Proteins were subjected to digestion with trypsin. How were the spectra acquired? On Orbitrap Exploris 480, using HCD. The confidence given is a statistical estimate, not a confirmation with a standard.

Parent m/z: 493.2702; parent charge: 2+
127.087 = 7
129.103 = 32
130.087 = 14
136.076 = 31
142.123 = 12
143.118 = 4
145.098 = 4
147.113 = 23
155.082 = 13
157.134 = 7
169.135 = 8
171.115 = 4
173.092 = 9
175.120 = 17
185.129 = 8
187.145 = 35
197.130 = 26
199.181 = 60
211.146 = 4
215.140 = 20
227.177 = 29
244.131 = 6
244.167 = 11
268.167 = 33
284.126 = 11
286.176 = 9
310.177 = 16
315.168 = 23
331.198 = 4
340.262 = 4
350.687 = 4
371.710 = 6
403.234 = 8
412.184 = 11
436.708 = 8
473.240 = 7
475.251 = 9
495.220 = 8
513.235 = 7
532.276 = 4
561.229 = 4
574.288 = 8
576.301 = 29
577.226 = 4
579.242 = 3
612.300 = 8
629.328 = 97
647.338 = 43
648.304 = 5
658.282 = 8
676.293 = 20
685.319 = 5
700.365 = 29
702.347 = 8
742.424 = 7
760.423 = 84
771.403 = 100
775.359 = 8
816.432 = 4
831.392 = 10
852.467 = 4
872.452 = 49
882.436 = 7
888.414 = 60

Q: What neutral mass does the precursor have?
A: A neutral mass of 984.526 Da follows from (m/z − 1.00728) × 2.

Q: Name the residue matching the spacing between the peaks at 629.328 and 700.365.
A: The spacing of 71.037 matches alanine (A), whose residue mass is 71.037.

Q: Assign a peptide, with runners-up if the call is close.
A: ITAAPELDR [99%]

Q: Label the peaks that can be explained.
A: y1 = 175.120; y3 = 403.234; y4 = 532.276; y5 = 629.328; y5 2+ = 315.168; y6 = 700.365; y6 2+ = 350.687; y7 = 771.403; y8 = 872.452; b2 = 215.140; b3 = 286.176; y5-NH3 = 612.300; b2-H2O = 197.130; b3-H2O = 268.167; a2 = 187.145; int TAA = 244.131
Likely also present: LIIATGSSPK [z=2] - y1 = 147.113; b2 = 227.177; y2 = 244.167; y3 = 331.198; b3 = 340.262; y5 = 475.251; y6 = 576.301; y7 = 647.338; y8 = 760.423